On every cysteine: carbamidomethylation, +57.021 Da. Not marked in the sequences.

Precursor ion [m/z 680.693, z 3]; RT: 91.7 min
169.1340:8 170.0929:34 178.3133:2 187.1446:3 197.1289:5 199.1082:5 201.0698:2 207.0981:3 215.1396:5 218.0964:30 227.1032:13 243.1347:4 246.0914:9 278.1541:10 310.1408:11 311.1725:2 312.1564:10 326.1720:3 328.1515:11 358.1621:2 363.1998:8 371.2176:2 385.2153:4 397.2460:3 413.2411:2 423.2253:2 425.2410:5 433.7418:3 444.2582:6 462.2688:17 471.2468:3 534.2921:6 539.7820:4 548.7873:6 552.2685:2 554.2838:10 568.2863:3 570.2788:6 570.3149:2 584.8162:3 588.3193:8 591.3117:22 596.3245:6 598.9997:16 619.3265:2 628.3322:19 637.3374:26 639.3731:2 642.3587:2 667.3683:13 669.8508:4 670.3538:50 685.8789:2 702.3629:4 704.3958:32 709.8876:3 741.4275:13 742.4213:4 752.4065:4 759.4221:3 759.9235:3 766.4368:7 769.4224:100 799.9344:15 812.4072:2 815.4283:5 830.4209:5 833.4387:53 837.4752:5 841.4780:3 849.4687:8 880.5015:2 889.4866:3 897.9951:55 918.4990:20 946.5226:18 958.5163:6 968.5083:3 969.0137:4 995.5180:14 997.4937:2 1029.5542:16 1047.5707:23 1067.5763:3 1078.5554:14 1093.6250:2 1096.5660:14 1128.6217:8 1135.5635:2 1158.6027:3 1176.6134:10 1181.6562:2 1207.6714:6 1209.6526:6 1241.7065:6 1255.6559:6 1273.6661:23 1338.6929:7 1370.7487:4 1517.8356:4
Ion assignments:
m/z 218.10: a2
m/z 246.09: b2
m/z 278.15: y2
m/z 311.17: int. PNV
m/z 312.16: int. PVD
m/z 358.16: int. DLE
m/z 413.24: int. ELVA
m/z 425.24: int. PVDL
m/z 471.25: y8-NH3 2+
m/z 554.28: int. PVDLE
m/z 588.32: y5
m/z 599.00: y16 3+
m/z 667.37: int. PVDLEL
m/z 685.88: y12 2+
m/z 702.36: y6
m/z 742.42: y13 2+
m/z 799.93: y14 2+
m/z 830.42: y7
m/z 849.47: y15 2+
m/z 889.49: y16-NH3 2+
m/z 898.00: y16 2+
m/z 958.52: y8
m/z 1029.55: y9
m/z 1128.62: y10
m/z 1241.71: y11
m/z 1370.75: y12
Peptide call: NMPVDLELVAKQNPNVKM - firm
Mods: none
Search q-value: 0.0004
Protein match: Beta-1,4-galactosyltransferase 1 (B4GALT1, P15291)
Residues: 146-163
Protein's organism: Homo sapiens
Neutral mass: 2039.057 Da

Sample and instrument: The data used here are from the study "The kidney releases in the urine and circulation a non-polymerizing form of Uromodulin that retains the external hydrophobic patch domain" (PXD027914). Derived from Homo sapiens. Experimental condition: method: Orbitrap Fusion Lumos, chymotrypsin digest, EThcD. Enzymatic digestion was performed using chymotrypsin. Fragmentation by HCD.